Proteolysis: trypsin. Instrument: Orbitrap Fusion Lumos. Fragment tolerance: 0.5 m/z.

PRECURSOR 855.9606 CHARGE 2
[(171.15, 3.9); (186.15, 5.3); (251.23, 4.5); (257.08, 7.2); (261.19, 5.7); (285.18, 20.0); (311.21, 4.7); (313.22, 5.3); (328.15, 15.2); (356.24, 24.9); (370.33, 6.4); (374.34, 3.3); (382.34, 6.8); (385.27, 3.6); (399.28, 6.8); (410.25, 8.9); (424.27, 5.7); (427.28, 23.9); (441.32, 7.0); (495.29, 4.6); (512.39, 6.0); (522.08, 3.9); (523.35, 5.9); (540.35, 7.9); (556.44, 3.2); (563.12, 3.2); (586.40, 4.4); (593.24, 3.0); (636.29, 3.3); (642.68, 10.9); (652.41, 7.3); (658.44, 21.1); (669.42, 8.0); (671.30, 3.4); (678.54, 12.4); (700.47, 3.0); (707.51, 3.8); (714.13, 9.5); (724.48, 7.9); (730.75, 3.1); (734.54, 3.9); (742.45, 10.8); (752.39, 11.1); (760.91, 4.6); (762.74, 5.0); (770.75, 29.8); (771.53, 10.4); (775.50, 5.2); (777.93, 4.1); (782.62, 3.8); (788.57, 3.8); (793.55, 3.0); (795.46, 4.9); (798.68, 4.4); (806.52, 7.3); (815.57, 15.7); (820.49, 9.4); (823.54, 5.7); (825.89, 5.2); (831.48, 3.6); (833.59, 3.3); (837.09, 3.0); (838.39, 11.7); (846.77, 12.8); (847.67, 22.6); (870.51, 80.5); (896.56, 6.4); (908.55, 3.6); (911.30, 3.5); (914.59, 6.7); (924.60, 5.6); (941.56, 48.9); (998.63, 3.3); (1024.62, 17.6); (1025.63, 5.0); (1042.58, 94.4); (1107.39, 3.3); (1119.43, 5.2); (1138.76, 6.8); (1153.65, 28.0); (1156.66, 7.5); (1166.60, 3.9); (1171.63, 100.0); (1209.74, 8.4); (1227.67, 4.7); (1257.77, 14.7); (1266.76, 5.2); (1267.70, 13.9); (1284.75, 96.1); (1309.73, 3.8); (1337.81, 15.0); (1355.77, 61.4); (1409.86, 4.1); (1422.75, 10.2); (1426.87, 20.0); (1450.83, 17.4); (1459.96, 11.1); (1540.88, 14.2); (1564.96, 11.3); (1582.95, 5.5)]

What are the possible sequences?
1. AVNAALETAPDRQLNK	near certain

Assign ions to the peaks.
1171.63,y10
1284.75,y11
1042.58,y9
870.51,y7
1355.77,y12
941.56,y8
1153.65,y10-H2O
356.24,b4
427.28,b5
658.44,y5
285.18,b3
1426.87,y13
1024.62,y9-H2O
1450.83,b14
328.15,a4
1337.81,b13
1540.88,y14
1267.70,y11-NH3
846.77,parent-H2O^2
678.54,y12^2
1564.96,b15
752.39,b8-H2O
742.45,a8
714.13,y13^2
820.49,y15^2
410.25,b5-NH3
1209.74,b12
669.42,b7
540.35,b6
652.41,b7-NH3
399.28,a5
512.39,a6
523.35,b6-NH3
823.54,b9-H2O
261.19,y2
924.60,y8-NH3
1266.76,y11-H2O
586.40,y10^2
1409.86,y13-NH3
171.15,b2
1309.73,a13
374.34,y3